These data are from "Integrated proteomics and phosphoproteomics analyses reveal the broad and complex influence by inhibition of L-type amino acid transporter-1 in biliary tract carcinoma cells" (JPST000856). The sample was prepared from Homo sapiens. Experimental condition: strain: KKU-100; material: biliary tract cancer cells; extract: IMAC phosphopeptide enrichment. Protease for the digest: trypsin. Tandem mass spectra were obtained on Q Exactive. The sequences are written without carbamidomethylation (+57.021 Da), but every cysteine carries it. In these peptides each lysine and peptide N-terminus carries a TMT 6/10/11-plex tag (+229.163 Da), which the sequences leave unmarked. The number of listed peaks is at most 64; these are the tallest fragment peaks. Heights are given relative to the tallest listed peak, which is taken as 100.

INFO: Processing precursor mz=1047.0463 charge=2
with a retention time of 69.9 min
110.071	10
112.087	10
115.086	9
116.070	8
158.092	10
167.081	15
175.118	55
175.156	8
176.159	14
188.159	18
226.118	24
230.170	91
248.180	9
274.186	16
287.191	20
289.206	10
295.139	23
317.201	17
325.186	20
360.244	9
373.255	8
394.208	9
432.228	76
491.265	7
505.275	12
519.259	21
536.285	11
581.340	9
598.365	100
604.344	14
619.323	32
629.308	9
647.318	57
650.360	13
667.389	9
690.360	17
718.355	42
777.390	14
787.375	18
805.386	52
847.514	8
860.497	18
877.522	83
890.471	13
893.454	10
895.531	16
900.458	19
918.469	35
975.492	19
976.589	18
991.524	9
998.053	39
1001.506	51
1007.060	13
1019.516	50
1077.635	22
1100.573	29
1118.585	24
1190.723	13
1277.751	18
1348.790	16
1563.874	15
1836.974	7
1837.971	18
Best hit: SDSQASLTVPLS[Phospho]PQVVR (prob. 99%)
Mods: phosphorylation on S12
Elemental formula: C84[13C]4H151N23[15N]O32P
Monoisotopic mass: 2092.0768 Da
Bonds covered: 13 of 16
From protein: Guanine nucleotide exchange protein SMCR8 (SMCR8, Q8TEV9)
Location: 487-503
Organism: Homo sapiens
Observed mass: 2092.078 Da
Peak annotations:
- y1, 175.118
- y2, 274.186
- y3, 373.255
- y5, 598.365
- y8, 975.492
- b1, 317.201
- b2, 432.228
- b3, 519.259
- b4, 647.318
- b5, 718.355
- b6, 805.386
- b7, 918.469
- b8, 1019.516
- b9, 1118.585
- y1-NH3, 158.092
- y5-NH3, 581.340
- y6-H3PO4, 667.389
- y8-H3PO4, 877.522
- y9-H3PO4, 976.589
- y10-H3PO4, 1077.635
- y11-H3PO4, 1190.723
- y12-H3PO4, 1277.751
- y13-H3PO4, 1348.790
- y15-H3PO4, 1563.874
- b4-H2O, 629.308
- b6-H2O, 787.375
- b7-H2O, 900.458
- b8-H2O, 1001.506
- b9-H2O, 1100.573
- a1, 289.206
- a3, 491.265
- a4, 619.323
- a5, 690.360
- a6, 777.390
- a7, 890.471
- a8, 991.524
- precursor-H3PO4++, 998.053
- PQ internal, 226.118
- PQV internal, 325.186
- imm(R-NH3), 112.087
- intact tag, 230.170